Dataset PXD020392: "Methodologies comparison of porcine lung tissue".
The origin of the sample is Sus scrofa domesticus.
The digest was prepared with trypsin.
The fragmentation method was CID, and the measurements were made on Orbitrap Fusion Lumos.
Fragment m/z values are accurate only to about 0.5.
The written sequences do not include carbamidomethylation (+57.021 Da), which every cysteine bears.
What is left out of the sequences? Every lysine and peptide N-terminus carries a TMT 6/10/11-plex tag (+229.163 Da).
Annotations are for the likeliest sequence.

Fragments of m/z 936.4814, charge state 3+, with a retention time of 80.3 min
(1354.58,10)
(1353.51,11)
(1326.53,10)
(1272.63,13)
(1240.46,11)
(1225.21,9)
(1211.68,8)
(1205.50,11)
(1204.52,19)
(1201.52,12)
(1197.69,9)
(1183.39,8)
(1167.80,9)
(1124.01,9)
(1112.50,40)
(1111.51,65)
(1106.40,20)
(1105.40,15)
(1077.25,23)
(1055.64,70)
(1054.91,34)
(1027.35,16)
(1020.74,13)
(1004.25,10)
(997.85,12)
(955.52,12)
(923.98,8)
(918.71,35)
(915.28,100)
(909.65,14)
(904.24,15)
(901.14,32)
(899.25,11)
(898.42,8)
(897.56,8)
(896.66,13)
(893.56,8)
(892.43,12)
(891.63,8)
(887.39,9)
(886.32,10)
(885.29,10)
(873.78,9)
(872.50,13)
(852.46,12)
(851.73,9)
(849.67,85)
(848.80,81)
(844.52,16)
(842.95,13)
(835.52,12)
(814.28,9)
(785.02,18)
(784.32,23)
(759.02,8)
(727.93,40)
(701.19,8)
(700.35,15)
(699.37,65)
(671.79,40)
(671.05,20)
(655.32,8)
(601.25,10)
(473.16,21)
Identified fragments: y2+ 473.16, b9++ 671.79, y4+ 699.37, y4+ iso1 700.35, b10++ 727.93, b11++ 784.32, y5+ 814.28, b12++ 848.80, y6+ 885.29, y14++ 909.65, b16++ 1054.91, b7+ 1105.40, y8+ 1111.51, y8+ iso1 1112.50, b8+ 1204.52, b8+ iso1 1205.50, y9+ 1240.46
Proposed sequence: SWNPFEDVHILEPEADPEPK - very high, 99%
Modified residues: only the fixed ones; Chemical formula: C123[13C]8H193N27[15N]2O39; Precursor mass error: +0.1 ppm; Matched intensity: 39%; Observed mass: 2806.422 Da; Order not shown by the fragments: S1-E6, P13-E14, P17-E18, P19-K20